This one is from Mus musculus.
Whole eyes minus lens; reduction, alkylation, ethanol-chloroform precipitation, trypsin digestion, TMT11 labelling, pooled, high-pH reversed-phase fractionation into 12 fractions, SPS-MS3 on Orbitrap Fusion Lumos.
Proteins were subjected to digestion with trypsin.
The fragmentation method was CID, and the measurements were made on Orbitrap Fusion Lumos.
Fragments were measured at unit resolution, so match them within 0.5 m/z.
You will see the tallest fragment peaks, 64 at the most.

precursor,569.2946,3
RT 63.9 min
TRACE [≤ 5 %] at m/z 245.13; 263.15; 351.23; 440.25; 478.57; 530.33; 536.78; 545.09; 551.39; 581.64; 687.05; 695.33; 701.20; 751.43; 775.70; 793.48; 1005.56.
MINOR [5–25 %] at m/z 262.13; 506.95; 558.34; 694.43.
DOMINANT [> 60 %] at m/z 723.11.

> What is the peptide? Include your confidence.
[TMT6plex]-TFSEVPDRAPDSR
Posterior probability: 0.99
Alternative assignments: none found

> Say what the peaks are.
262.13 is y2; 478.57 is b2; 506.95 is y9(2+); 694.43 is b4; 695.33 is b4 iso1; 723.11 is b11(2+); 1005.56 is b7

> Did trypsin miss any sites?
1, namely after R8.

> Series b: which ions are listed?
b2, b4, b7 and b11.

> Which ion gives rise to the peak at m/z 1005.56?
The peak at m/z 1005.56 is the ion b7, which here means the first 7 residues (TFSEVPD), charge 1+.

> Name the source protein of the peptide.
Transmembrane protein 119 (Tmem119, Q8R138), residues 144 to 156.